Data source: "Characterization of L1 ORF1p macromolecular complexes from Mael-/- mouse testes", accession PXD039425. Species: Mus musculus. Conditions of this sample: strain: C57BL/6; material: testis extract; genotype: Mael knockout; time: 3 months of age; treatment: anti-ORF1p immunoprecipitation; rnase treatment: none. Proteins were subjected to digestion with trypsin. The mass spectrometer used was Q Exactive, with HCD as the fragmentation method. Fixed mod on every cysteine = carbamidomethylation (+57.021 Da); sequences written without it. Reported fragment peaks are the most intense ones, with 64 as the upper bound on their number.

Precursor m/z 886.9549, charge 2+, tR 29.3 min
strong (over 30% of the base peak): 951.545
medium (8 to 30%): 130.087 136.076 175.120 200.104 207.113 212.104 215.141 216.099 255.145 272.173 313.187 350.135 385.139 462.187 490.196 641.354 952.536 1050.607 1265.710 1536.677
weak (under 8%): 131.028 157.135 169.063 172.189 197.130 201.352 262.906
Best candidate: SFDSASQVPNAAAAAIPR [0.90]
Calculated mass: 1771.8853 Da; Mass error: +5.6 ppm; Share of listed intensity explained: 59%; Cleavages seen: 6 of 17; Protein: Cytospin-A (Specc1l, Q2KN98); Observed mass: 1771.895 Da; Order not shown by the fragments: S1-D3, S4-A5, S6-Q7, P9-I16
Marked peaks:
- y1, 175.120
- VP internal, 197.130
- a2, 207.113
- PN internal, 212.104
- SQ internal, 216.099
- y2-NH3, 255.145
- y2, 272.173
- b3, 350.135
- b5-H2O, 490.196
- y10, 951.545
- y11, 1050.607
- y13, 1265.710